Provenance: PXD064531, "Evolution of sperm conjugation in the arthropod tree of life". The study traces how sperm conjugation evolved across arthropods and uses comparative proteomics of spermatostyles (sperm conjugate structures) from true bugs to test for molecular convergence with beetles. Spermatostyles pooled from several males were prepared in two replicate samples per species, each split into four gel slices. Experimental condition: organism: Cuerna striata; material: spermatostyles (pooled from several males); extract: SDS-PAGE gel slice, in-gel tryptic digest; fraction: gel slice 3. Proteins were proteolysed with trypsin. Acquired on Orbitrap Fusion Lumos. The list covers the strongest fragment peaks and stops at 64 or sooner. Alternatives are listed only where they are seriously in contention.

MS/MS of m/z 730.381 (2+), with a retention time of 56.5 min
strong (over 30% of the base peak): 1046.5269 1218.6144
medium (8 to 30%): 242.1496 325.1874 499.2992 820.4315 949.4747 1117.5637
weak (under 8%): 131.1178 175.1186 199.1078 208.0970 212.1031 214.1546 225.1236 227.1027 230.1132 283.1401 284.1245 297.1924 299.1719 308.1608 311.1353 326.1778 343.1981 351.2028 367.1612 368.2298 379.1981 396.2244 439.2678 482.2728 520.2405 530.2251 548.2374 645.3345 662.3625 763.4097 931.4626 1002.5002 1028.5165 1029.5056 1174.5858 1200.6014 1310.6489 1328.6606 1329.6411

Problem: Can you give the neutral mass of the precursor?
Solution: 1458.747 Da, the result of (m/z minus 1.00728) times 2.

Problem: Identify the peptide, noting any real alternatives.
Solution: LQTAPEGTYPGGIR - 0.99

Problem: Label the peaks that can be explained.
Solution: 1046.5269: y10, 1218.6144: y12, 820.4315: y8, 1117.5637: y11, 242.1496: b2, 325.1874: b3-H2O, 499.2992: y5, 949.4747: y9, 482.2728: y5-NH3, 343.1981: b3, 1028.5165: y10-H2O, 662.3625: y6, 225.1236: b2-NH3, 1029.5056: y10-NH3, 763.4097: y7, 396.2244: b4-H2O, 212.1031: PGG internal, 175.1186: y1, 227.1027: PE internal, 199.1078: PE-CO internal, 931.4626: y9-H2O, 284.1245: PEG internal, 1200.6014: y12-H2O, 230.1132: QT internal, 645.3345: y6-NH3, 1328.6606: y13-H2O, 548.2374: PEGTY internal, 1329.6411: y13-NH3, 214.1546: a2

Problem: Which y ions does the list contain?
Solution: y1, y5, y6, y7, y8, y9, y10, y11 and y12.

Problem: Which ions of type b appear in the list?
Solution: b2 and b3.

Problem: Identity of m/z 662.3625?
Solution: m/z 662.3625 = y6; the last 6 residues (YPGGIR), charge 1+.